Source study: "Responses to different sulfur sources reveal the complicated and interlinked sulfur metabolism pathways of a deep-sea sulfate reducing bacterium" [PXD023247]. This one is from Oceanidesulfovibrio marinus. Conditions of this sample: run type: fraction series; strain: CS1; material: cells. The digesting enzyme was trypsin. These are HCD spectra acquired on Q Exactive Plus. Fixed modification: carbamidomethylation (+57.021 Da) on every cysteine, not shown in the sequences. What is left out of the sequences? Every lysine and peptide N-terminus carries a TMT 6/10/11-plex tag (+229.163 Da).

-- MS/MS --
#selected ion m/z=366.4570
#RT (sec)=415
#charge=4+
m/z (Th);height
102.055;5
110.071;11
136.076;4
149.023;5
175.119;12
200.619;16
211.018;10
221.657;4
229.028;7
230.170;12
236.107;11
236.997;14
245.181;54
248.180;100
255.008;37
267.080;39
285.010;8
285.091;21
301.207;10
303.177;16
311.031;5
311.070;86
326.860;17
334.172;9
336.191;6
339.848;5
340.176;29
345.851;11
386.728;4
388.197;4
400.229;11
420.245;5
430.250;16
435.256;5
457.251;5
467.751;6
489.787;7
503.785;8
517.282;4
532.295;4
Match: AEVSRPHGPGAR
Confidence: high
PTMs: only the fixed ones
Formula: C59[13C]4H104N21[15N]O18
Calculated mass: 1461.8003 Da
Backbone bonds with an ion: 9 of 11
Fragment annotation: {"imm. E": 102.055, "imm. H": 110.071, "y1": 175.119, "y4^2": 200.619, "whole tag": 230.170, "b1": 301.207, "y3": 303.177, "b7^3": 336.191, "b5^2": 386.728, "y4": 400.229, "b2": 430.250, "b6^2": 435.256, "y5": 457.251, "y9^2": 467.751, "b7^2": 503.785, "y10^2": 517.282, "b8^2": 532.295}